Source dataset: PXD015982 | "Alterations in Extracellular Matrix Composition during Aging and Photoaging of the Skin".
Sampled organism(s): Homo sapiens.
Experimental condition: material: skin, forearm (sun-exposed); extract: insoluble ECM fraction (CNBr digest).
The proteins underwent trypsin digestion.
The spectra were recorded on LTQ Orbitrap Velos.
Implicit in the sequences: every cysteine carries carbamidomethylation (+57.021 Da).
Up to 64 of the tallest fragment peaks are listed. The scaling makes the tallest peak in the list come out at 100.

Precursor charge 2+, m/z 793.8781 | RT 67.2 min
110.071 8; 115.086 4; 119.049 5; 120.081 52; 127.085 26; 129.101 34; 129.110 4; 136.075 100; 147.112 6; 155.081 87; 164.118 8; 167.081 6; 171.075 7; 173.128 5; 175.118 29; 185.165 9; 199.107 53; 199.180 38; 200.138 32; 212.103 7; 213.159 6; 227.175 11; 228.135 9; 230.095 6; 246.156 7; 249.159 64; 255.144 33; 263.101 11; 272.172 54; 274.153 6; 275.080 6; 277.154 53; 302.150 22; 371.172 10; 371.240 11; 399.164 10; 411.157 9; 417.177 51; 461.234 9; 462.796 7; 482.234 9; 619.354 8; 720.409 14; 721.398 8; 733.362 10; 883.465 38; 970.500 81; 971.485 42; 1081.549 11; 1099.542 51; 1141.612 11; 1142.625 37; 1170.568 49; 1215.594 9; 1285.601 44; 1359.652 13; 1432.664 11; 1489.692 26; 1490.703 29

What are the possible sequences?
PGFDAESYTFTVPR
Conf.: almost certain

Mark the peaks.
120.081  F immonium
127.085  a2
136.075  Y immonium
155.081  b2
175.118  y1
255.144  y2-NH3
263.101  internal FD
272.172  y2
274.153  a3
302.150  b3
371.240  y3
399.164  b4-H2O
417.177  b4
619.354  y5
720.409  y6
883.465  y7
970.500  y8
1099.542  y9
1170.568  y10
1285.601  y11
1432.664  y12
1489.692  y13
1490.703  y13 M+1